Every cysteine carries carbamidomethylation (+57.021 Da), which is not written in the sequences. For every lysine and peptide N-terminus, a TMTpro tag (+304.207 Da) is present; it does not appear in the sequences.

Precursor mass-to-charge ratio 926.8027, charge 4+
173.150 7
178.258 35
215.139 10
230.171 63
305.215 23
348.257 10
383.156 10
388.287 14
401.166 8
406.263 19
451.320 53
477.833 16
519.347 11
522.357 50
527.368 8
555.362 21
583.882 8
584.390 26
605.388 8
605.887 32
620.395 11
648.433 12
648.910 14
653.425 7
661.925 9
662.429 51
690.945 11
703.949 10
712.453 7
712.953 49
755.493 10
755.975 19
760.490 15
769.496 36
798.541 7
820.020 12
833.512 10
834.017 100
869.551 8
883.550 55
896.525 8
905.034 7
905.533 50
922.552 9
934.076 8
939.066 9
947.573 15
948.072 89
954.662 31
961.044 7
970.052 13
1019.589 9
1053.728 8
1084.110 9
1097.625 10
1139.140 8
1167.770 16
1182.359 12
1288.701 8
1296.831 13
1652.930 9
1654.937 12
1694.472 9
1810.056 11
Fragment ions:
215.139  int. LT
305.215  tag ion
401.166  int. PSDT
406.263  b1
451.320  y1
477.833  y3++
519.347  b2
522.357  y2
527.368  y4++
555.362  b5++
584.390  y5++
605.887  b6++
620.395  b3
648.910  y6++
653.425  b7-H2O++
662.429  b7++
703.949  b8-H2O++
712.953  b8++
755.975  y8++
760.490  b9-H2O++
769.496  b9++
834.017  b10++
883.550  b11++
896.525  y11-H2O++
905.533  y11++
922.552  parent-NH3++++
939.066  b12-H2O++
948.072  b12++
954.662  y3
961.044  y12-H2O++
970.052  y12++
1019.589  y13++
1053.728  y4
1084.110  y14++
1097.625  b15++
1139.140  b16-H2O++
1167.770  y5
1810.056  y11
Best candidate: TLTGKTITLEVEPSDTIENVKAK
Est. probability: 0.99
PTMs: only the fixed ones | Formula: C140[13C]28H287N31[15N]8O51 | Precursor error: +1.4 ppm | Bond coverage: 18 of 22 | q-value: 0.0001 | Neutral mass: 3703.182 Da | Residues whose order the peaks leave open: G4-K5, P13-D15, T16-I17

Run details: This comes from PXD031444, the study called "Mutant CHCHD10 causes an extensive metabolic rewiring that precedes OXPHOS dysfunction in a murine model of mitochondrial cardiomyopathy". Biological source: Mus musculus. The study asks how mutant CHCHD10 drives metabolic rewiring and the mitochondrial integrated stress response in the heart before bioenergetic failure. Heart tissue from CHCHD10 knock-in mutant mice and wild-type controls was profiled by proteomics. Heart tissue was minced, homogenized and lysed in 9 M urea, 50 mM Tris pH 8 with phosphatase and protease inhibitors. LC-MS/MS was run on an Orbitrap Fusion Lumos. Conditions of this sample: material: heart. The protease here was trypsin. Instrument: Orbitrap Fusion Lumos, HCD.